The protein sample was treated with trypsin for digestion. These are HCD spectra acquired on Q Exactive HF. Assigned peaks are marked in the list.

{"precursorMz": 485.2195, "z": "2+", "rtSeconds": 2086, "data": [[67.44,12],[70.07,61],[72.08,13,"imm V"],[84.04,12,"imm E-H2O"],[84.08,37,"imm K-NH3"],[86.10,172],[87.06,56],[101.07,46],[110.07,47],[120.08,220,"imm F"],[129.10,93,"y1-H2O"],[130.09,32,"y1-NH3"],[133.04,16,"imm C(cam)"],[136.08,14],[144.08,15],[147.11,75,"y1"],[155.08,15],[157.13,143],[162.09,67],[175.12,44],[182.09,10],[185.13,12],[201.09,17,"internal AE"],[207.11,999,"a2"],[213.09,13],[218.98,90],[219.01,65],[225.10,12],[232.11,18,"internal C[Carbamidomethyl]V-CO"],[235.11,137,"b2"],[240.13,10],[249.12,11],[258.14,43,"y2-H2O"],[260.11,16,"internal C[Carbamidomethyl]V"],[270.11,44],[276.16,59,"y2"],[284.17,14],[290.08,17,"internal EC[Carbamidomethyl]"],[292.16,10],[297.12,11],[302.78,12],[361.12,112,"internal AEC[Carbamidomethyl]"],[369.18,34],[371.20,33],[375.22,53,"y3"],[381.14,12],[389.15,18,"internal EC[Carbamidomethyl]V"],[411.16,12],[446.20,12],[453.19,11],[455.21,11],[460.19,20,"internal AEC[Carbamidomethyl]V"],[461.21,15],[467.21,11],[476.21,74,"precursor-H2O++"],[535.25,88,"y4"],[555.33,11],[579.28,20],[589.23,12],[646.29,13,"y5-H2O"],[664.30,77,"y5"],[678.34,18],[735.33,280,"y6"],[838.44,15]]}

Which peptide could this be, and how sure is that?
- SFAEC[Carbamidomethyl]VEK - very high

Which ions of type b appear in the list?
b2.

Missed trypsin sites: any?
No, none.

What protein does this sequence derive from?
LD06441p (mRpS35, Q9VZX6), residues 294 to 301.

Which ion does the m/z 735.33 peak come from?
The peak at m/z 735.33 is y6: the last 6 residues (AECVEK), charge 1+.